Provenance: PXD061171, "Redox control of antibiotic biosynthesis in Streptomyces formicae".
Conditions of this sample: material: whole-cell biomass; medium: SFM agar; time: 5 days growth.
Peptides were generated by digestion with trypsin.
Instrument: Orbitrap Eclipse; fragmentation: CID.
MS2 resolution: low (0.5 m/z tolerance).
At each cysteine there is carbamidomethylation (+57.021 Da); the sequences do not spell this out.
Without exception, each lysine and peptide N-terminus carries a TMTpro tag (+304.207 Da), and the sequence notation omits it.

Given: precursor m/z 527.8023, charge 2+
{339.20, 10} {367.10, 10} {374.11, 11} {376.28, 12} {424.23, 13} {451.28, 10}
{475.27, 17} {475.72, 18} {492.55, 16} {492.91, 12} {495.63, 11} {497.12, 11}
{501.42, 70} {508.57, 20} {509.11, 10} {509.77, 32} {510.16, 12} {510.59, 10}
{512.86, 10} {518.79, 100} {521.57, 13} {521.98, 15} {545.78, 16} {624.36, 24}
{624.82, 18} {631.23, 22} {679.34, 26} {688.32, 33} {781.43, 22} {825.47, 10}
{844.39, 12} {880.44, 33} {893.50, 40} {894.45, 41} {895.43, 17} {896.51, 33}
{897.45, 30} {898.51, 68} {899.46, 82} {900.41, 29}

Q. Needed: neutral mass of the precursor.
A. Applying (m/z − 1.00728) × 2 yields 1053.590 Da.

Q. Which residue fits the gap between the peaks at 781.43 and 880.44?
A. A gap of 99.01 fits valine (V), residue mass 99.07.

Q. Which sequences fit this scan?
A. AGFSGGVR
Assignment confidence: 99%

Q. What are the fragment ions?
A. 376.28 b1; 475.27 y5; 518.79 prec-H2O^2; 679.34 y7; 781.43 b6; 880.44 b7